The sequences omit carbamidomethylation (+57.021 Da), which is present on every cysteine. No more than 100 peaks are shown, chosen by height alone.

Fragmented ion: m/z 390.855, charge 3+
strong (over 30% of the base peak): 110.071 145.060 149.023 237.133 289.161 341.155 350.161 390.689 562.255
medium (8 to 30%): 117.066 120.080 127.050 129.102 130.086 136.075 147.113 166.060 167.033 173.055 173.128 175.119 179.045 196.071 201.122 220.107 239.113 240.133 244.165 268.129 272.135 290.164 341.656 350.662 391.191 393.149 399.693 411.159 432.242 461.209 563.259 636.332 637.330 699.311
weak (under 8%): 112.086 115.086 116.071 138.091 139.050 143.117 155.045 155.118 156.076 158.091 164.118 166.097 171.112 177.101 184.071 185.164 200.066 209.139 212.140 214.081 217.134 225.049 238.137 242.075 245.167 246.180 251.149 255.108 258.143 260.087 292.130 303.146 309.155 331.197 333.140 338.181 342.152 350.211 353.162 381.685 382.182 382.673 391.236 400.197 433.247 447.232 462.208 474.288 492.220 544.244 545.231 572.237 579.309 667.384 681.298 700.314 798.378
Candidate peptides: {"DGSIVHTGDNR": 0.99}
Modified residues: none | Molecular formula: C46H75N17O19 | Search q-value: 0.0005 | Order not shown by the fragments: D1-G2, G8-D9
Matched peaks: 175.119 is y1; 289.161 is y2; 461.209 is y4; 562.255 is y5; 699.311 is y6; 350.161 is y6++; 798.378 is y7; 399.693 is y7++; 173.055 is b2; 260.087 is b3; 158.091 is y1-NH3; 272.135 is y2-NH3; 544.244 is y5-H2O; 545.231 is y5-NH3; 681.298 is y6-H2O; 341.155 is y6-H2O++; 447.232 is y8-H2O++; 155.045 is b2-H2O; 242.075 is b3-H2O; 145.060 is a2; 173.128 is internal SI-CO; 201.122 is internal SI; 209.139 is internal VH-CO; 237.133 is internal VH; 239.113 is internal HT; 240.133 is internal GSI-H2O; 258.143 is internal GSI; 338.181 is internal VHT; 411.159 is internal HTGD; 110.071 is Imm-H; 112.086 is Imm-R-NH3; 238.137 is internal VH iso1; 290.164 is y2 iso1; 341.656 is y6-H2O++ iso1; 350.662 is y6++ iso1; 400.197 is y7++ iso1; 462.208 is y4 iso1; 563.259 is y5 iso1; 700.314 is y6 iso1

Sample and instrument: Digestion protease: trypsin. Run on Q Exactive, fragmented with HCD.